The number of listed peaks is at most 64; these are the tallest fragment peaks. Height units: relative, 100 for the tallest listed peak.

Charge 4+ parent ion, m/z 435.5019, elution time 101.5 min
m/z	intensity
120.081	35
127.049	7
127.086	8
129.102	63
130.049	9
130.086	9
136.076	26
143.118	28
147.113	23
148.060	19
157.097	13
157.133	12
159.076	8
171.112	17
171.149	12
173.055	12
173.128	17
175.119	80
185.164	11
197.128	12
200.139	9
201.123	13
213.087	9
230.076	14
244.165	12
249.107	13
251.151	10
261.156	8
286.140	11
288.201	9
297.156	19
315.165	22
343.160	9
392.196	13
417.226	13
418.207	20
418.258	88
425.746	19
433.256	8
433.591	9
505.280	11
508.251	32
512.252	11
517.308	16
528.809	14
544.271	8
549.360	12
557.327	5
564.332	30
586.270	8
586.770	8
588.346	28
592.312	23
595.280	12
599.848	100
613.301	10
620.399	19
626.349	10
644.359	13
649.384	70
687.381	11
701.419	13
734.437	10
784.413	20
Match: VGDGLVAAH[+57.0215]IIARPHR
P(correct): 0.20
Runners-up: VGDGLVAAHIIARPH[+57.0215]R (prob. 0.15)
Localization is not certain.
Measured neutral mass: 1737.978 Da
Fragment matches (best match):
  175.119 y1
  528.809 y8++
  564.332 y9++
  599.848 y10++
  649.384 y11++
  433.256 y11+++
  734.437 y13++
  157.097 b2
  129.102 a2
  230.076 internal GDG
  286.140 internal DGL
  343.160 internal GDGL
  433.591 y11+++ M+1

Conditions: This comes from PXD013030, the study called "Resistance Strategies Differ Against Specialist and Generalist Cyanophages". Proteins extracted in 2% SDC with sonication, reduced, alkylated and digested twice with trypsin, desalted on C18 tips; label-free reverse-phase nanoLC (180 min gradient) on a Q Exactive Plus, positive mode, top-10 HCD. Sample conditions: organism: Synechococcus; treatment: cyanophage infection. The protease used was trypsin. The experiment used HCD for fragmentation.